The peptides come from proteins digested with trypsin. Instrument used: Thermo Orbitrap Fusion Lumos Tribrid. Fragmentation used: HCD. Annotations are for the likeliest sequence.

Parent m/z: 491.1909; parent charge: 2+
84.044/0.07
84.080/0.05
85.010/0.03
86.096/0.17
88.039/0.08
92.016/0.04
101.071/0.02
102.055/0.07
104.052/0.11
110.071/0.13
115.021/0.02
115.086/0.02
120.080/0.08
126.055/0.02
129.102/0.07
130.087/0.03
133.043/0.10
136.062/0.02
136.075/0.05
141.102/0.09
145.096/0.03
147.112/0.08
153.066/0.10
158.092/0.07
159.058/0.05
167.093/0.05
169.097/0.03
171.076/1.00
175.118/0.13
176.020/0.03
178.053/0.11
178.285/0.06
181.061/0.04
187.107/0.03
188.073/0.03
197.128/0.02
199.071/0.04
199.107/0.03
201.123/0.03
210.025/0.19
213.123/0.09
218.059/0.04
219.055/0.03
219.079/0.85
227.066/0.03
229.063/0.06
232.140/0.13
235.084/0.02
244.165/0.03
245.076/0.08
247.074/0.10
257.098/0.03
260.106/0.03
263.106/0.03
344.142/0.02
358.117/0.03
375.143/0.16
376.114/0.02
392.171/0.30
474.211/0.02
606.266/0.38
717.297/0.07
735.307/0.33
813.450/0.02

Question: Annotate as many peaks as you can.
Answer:
y1	175.12
y2	232.14
y3	392.17
y5	606.27
y6	735.31
b2	247.07
b3	376.11
y1-17	158.09
y3-17	375.14
y4-17	474.21
y6-18	717.30
b2-18	229.06
a1	88.04
a2	219.08
int. C(cam)G	218.06
int. ED-18	227.07
int. ED	245.08
int. VC(cam)	260.11
int. EDV	344.14
immonium E-18	84.04
immonium E	102.06
immonium M	104.05
immonium C(cam)	133.04

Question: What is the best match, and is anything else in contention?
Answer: DMEDVC(cam)GR, probability 0.98

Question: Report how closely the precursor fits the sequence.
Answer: A theoretical m/z of 491.1919 puts the error at -2.0 ppm.

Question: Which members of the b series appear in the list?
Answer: b2 and b3.

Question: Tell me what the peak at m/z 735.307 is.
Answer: The ion y6 gives the peak at m/z 735.307; it corresponds to the last 6 residues (EDVCGR), charge 1+.